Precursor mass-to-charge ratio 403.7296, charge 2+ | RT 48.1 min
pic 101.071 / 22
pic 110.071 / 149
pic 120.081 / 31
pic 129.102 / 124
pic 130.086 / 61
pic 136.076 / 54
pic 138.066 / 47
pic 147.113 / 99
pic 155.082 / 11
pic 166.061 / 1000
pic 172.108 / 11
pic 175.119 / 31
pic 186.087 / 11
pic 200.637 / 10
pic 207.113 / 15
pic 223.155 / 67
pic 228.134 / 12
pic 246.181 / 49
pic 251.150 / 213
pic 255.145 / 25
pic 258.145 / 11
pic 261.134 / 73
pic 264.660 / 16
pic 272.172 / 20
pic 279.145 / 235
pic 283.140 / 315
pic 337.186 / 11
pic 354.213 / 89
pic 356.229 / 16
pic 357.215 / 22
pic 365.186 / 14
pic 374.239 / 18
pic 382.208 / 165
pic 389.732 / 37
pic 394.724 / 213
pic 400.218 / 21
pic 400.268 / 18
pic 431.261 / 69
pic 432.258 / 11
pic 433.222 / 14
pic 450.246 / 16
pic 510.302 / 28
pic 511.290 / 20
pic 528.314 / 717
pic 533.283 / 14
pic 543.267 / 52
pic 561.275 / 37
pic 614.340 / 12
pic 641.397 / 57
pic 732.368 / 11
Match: [+27.9949]-HLPGQVK
Conf.: 90%
Modified residues: formylation on the N-terminus
Calculated mass: 805.4446 Da
Precursor error: +0.0 ppm
Explained intensity: 88%
Bond coverage: 6 of 6
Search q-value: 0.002
Neutral mass: 805.445 Da
Residues whose order the peaks leave open: none
Labelled peaks: y(1) 147.11, y(2) 246.18, y(3) 374.24, y(4) 431.26, y(5) 528.31, y(5) 2+ 264.66, y(6) 641.40, b(1) 166.06, b(2) 279.15, b(4) 433.22, b(5) 561.28, y(1)-H2O 129.10, y(1)-NH3 130.09, y(3)-H2O 356.23, y(3)-NH3 357.22, y(5)-NH3 511.29, b(2)-H2O 261.13, b(5)-H2O 543.27, a(1) 138.07, a(2) 251.15, a(5) 533.28, p-H2O 2+ 394.72, int PG 155.08, int GQ 186.09, int QV 228.13, int PGQ 283.14, int PGQV 382.21, Imm-Q 101.07, Imm-H 110.07

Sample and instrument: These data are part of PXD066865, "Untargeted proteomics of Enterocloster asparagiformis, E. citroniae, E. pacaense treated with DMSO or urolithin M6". Study of urolithin metabolism by gut Enterocloster species. Cultures of E. asparagiformis, E. citroniae and E. pacaense were treated with urolithin M6 or DMSO vehicle, and untargeted proteomics was used to find proteins induced by the urolithin, leading to a 10-hydroxy urolithin dehydroxylase operon (uxd). Experimental condition: material: cell lysate; treatment: vehicle (DMSO); time: 4 h. The proteins had been digested by trypsin. The mass spectrometer was Orbitrap Fusion.